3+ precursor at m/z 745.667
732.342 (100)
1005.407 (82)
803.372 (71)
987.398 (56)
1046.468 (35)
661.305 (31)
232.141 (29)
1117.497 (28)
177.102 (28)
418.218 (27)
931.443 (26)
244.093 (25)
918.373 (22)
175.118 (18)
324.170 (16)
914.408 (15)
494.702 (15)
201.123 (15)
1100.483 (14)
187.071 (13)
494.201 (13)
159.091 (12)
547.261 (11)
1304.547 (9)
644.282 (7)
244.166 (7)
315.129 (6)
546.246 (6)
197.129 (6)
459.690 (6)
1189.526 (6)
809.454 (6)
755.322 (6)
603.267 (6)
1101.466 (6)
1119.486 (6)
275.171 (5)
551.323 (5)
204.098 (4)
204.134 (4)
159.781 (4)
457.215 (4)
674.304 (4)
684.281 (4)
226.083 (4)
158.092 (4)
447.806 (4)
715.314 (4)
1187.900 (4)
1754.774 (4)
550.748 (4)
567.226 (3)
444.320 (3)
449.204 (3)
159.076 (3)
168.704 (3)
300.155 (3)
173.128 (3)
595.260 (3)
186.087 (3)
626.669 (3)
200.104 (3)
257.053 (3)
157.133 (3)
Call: [Carbamidomethyl]-FFGHGAEDSLADQAANEWGR
How sure: long shot, 35%
Next best: FFGH[Carbamidomethyl]GAEDSLADQAANEWGR, long shot, 35%
Positional isomers that this scan does not fully resolve.
Interpreted peaks, taking the likeliest candidate:
732.342 (100) "y6"
1005.407 (82) "b9"
803.372 (71) "y7"
987.398 (56) "b9-18"
1046.468 (35) "y9"
661.305 (31) "y5"
232.141 (29) "y2"
1117.497 (28) "y10"
177.102 (28) "a1"
418.218 (27) "y3"
931.443 (26) "y8"
244.093 (25) "internal DQ"
918.373 (22) "b8"
175.118 (18) "y1"
324.170 (16) "a2"
914.408 (15) "y8-17"
494.702 (15) "b9-18(2+) M+1"
201.123 (15) "internal SL"
1100.483 (14) "b10-18"
187.071 (13) "internal AD"
494.201 (13) "b9-18(2+)"
159.091 (12) "W immonium"
547.261 (11) "y4"
1304.547 (9) "b12"
644.282 (7) "y5-17"
244.166 (7) "n/a"
315.129 (6) "internal ADQ"
546.246 (6) "b4"
197.129 (6) "n/a"
459.690 (6) "b8(2+)"
1189.526 (6) "b11"
809.454 (6) "n/a"
755.322 (6) "n/a"
603.267 (6) "b5"
1101.466 (6) "n/a"
1119.486 (6) "n/a"
275.171 (5) "n/a"
551.323 (5) "n/a"
204.098 (4) "n/a"
204.134 (4) "n/a"
159.781 (4) "n/a"
457.215 (4) "y8-18(2+)"
674.304 (4) "b6"
684.281 (4) "n/a"
226.083 (4) "n/a"
158.092 (4) "y1-17"
447.806 (4) "n/a"
715.314 (4) "y6-17"
1187.900 (4) "n/a"
1754.774 (4) "n/a"
550.748 (4) "b10-18(2+)"
567.226 (3) "n/a"
444.320 (3) "n/a"
449.204 (3) "n/a"
159.076 (3) "internal AD-28"
168.704 (3) "n/a"
300.155 (3) "internal LAD"
173.128 (3) "internal SL-28"
595.260 (3) "n/a"
186.087 (3) "internal AN"
626.669 (3) "n/a"
200.104 (3) "internal QA"
257.053 (3) "n/a"
157.133 (3) "n/a"

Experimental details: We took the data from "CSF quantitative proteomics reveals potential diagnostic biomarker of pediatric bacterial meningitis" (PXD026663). Source organism: Homo sapiens. Recorded for this sample: material: cerebrospinal fluid. The digesting enzyme was trypsin. Instrument: Q Exactive. Fragment peaks have been charge-reduced to 1+ wherever their charge could be determined.